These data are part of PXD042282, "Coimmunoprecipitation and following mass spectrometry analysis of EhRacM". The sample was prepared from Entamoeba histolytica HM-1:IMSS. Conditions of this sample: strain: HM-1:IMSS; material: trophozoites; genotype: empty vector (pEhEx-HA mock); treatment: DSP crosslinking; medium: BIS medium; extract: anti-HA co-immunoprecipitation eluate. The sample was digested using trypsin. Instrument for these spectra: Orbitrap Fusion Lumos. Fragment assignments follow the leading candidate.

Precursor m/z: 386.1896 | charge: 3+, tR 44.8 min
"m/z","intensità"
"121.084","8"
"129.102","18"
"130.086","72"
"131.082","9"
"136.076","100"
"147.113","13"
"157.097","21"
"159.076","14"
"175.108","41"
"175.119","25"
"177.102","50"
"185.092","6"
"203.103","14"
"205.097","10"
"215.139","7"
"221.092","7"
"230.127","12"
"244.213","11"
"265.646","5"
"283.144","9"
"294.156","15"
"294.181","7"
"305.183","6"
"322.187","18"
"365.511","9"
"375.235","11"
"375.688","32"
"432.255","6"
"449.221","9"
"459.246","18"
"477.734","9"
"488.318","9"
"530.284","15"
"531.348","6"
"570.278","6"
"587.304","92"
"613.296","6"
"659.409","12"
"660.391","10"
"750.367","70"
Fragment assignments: 136.076 -> immonium Y, 587.304 -> y_5, 750.367 -> y_6, 177.102 -> GF-28 internal, 175.108 -> a_2, 375.688 -> y_6^2+, 175.119 -> y_1, 459.246 -> y_3, 322.187 -> y_2, 294.156 -> y_5^2+, 530.284 -> y_4, 203.103 -> b_2, 159.076 -> TG internal, 230.127 -> y_3^2+, 205.097 -> GF internal, 477.734 -> y_8^2+, 449.221 -> y_7^2+, 131.082 -> TG-28 internal, 221.092 -> YG internal, 570.278 -> y_5-17, 185.092 -> b_2-18, 265.646 -> y_4^2+
Leading candidate: TTGFYGAHFR, probability 99%
Mass error: +0.7 ppm; Matched intensity: 71%; Protein: Uncharacterized protein (EHI_011550, C4M9J1); Protein positions: 315-324; Organism: Entamoeba histolytica; Order taken from the database: none